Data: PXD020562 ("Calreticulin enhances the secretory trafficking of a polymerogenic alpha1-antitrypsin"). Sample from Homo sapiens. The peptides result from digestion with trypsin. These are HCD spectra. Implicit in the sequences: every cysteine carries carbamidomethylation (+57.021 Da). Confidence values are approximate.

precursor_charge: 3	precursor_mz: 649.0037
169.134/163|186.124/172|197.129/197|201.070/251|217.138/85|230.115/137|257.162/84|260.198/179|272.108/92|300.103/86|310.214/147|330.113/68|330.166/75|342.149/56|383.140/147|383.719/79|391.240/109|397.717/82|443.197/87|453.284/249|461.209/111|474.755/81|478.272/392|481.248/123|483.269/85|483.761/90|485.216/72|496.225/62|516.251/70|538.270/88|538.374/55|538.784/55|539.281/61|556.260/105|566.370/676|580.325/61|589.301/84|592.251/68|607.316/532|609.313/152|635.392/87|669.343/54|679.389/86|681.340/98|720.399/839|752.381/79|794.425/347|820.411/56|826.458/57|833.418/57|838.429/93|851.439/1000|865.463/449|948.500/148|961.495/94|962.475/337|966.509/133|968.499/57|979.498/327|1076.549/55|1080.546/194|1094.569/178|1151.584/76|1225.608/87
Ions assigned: nothing assigned
Possible sequences: unassigned